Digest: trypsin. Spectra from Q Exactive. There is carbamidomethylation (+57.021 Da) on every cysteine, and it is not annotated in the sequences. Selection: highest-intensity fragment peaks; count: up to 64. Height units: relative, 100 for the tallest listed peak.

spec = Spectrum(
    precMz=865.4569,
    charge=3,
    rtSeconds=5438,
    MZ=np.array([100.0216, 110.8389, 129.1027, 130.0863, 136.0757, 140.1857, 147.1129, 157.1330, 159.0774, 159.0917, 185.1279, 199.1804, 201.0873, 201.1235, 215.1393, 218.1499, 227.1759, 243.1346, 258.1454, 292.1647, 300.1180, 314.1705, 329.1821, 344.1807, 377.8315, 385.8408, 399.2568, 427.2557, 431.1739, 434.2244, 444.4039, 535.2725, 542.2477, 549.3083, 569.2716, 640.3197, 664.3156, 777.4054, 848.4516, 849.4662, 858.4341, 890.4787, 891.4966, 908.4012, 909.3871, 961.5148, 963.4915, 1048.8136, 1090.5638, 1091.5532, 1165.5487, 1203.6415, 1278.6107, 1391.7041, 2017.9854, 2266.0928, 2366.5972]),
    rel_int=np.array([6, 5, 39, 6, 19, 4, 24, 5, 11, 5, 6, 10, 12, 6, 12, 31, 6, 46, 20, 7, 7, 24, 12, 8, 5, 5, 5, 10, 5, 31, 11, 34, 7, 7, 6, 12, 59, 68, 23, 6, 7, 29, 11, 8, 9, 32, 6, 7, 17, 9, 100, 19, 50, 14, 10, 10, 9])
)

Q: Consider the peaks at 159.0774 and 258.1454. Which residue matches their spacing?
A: Gap of 99.0680 observed, consistent with residue mass 99.0684 for valine (V).

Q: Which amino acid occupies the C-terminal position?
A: Lysine (K)

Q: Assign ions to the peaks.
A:
y1 147.1129
y2 218.1499
y4 434.2244
y5 535.2725
y6 664.3156
y8 890.4787
y9 961.5148
y10 1090.5638
y11 1203.6415
b2 159.0774
b3 258.1454
b5 549.3083
b7 777.4054
b8 848.4516
b9 963.4915
b11 1165.5487
b12 1278.6107
b13 1391.7041
y1-H2O 129.1027
y1-NH3 130.0863
y2-NH3 201.1235
y3-H2O 329.1821
LA-CO internal 157.1330
LA internal 185.1279
LI-CO internal 199.1804
EA internal 201.0873
IE-CO internal 215.1393
LI internal 227.1759
IE internal 243.1346
YK internal 292.1647
IEA internal 314.1705
LET internal 344.1807
IIEA internal 427.2557
DSDL internal 431.1739
Y immonium 136.0757

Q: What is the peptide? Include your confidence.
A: TGVYKDLADSDLIIEAILETSEAK 0.99

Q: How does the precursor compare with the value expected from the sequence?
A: Calculated m/z: 865.4531; error: +4.4 ppm.

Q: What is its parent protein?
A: 3-hydroxybutyryl-CoA dehydrogenase (HMPREF9195_00258, A0AA87TFI9, Treponema medium), residues 71 to 94.